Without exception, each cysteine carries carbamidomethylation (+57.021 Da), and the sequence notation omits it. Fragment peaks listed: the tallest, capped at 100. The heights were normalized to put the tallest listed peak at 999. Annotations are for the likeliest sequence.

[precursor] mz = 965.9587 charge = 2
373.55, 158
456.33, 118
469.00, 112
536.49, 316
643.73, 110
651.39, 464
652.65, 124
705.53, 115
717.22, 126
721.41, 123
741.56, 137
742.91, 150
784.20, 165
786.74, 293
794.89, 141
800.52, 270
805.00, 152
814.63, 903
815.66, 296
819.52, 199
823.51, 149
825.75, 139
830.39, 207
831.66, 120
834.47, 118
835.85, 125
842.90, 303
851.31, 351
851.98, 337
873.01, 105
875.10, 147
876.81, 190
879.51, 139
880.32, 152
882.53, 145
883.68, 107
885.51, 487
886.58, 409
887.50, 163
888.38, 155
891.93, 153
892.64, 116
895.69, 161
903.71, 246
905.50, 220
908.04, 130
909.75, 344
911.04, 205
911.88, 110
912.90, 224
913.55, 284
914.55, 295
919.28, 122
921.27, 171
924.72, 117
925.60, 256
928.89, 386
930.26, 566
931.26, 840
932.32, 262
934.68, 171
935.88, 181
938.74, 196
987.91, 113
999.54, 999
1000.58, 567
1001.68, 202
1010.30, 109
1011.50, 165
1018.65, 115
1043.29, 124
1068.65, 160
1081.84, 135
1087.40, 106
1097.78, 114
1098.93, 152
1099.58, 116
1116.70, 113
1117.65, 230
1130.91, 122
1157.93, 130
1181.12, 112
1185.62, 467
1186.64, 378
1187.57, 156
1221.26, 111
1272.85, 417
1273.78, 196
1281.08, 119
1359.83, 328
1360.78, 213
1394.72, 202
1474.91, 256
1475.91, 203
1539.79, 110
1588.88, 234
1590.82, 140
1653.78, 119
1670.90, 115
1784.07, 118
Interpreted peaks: 536.49 y4, 651.39 y5, 814.63 y6, 885.51 y7, 999.54 y8, 1185.62 y9, 1272.85 y10, 1359.83 y11, 1474.91 y12, 1588.88 y13, 794.89 y13++, 851.31 y14++, 908.04 y15++, 456.33 b4, 931.26 b8, 1116.70 b10, 1394.72 b12, 1670.90 b14, 1099.58 b10-NH3, 1653.78 b14-NH3, 815.66 y6 M+1, 932.32 b8 M+1, 1000.58 y8 M+1, 1186.64 y9 M+1, 1273.78 y10 M+1, 1360.78 y11 M+1, 1475.91 y12 M+1
Candidate: DILNDSSWNAYDYIIK isolated at M+1 (fairly high)
PTMs: none; Chemical formula: C88H128N20O29; Theoretical neutral mass: 1928.9156 Da; Observed mass: 1929.903 Da (M+1 peak); Order not fixed by the main ion series: Y13-I14, I15-K16

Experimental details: The sample was taken from Drosophila melanogaster. Sample details: material: brain (adult neurons); genotype: elavGS-driven polyPR (90-100 repeats) with GSTAP tag; treatment: bait: polyPR; extract: tandem affinity purification (GSTAP). Enzyme used for proteolysis: trypsin. Instrument: LTQ Orbitrap Velos, CID. Fragment m/z values are accurate only to about 0.5.